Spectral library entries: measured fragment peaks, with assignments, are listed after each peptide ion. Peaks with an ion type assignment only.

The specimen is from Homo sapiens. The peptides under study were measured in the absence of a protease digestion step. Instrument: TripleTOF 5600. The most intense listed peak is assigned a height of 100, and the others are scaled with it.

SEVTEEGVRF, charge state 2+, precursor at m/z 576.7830
166.087; 6 [y1]
189.088; 27 [a2]
201.125; 4 [int VT]
217.082; 44 [b2]
316.150; 9 [b3]
322.189; 18 [y2]
478.282; 18 [y4]
589.305; 5 [y5-H2O]
607.327; 32 [y5]
718.360; 6 [y6-H2O]
736.356; 52 [y6]
819.393; 12 [y7-H2O]
837.415; 100 [y7]
936.482; 66 [y8]
1065.520; 5 [y9]
Match confidence: 99%

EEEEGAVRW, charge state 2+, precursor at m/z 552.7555
84.046; 14 [imm E-H2O]
102.056; 17 [a1]
171.113; 3 [int AV]
205.099; 8 [y1]
231.097; 27 [a2]
241.081; 65 [b2-H2O]
259.093; 30 [b2]
298.103; 10 [int EEG-H2O]
316.116; 7 [int EEG]
344.171; 12 [y2-NH3]
361.199; 36 [y2]
370.126; 16 [b3-H2O]
384.239; 4 [int GAVR]
388.135; 4 [b3]
414.703; 5 [y7-H2O++]
460.267; 35 [y3]
513.293; 3 [y4-H2O]
531.301; 21 [y4]
556.187; 9 [b5-H2O]
588.326; 100 [y5]
627.224; 6 [b6-H2O]
699.355; 14 [y6-H2O]
717.369; 44 [y6]
828.398; 12 [y7-H2O]
846.412; 53 [y7]
882.390; 9 [b8-H2O]
Match confidence: 99%